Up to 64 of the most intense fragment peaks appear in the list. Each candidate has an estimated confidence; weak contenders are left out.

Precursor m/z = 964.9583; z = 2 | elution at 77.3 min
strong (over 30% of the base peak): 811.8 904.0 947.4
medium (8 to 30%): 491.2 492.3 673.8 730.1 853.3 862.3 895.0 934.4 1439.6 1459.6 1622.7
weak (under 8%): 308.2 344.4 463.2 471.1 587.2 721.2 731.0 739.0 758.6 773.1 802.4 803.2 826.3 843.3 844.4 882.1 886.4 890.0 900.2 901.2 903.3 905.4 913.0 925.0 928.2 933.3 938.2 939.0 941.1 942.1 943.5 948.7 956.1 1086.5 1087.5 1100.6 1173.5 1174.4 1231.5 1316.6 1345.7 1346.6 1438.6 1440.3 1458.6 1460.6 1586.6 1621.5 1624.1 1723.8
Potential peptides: {"[TMT6plex]-NFPPSQDASGDLYTTS": 0.90}
Formula: C81[13C]4H126N19[15N]O31
Precursor error: +0.9 ppm
Intensity explained: 15%
Backbone bonds with an ion: 7 of 15
Measured neutral mass: 1927.902 Da
Peptide ends: one end was not made by the enzyme
Residues the ladder does not order: P3-A8, G10-D11, T14-S16
Fragment assignments:
491.2 → b2
492.3 → b2 13C
1086.5 → b8
1438.6 → y14
344.4 → b1
1458.6 → b12
1345.7 → b11
843.3 → y8
463.2 → a2
1173.5 → b9
1621.5 → b13
471.1 → y4
956.1 → prec-H2O^2+
308.2 → y3

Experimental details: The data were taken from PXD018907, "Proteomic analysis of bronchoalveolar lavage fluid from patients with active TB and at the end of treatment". The analysed material came from Homo sapiens. BALF supernatant filtered, concentrated, albumin/IgG depleted, acetone precipitated, FASP trypsin digestion, TMT 10-plex labelling, pooled, C18 StageTip high-pH fractionation (10 fractions); nanoLC C18, Orbitrap Fusion Lumos, positive DDA SPS-MS3. Sample conditions: material: bronchoalveolar lavage fluid supernatant; mixed groups: active TB pretreatment and end of treatment in one TMT set; extract: albumin and IgG depleted, C18 StageTip fractionated peptides; fraction: fraction 4. Peptides were generated by digestion with trypsin. Fragment spectra were generated by CID and measured on Orbitrap Fusion Lumos. The fragment scans are low resolution (about ±0.5 m/z).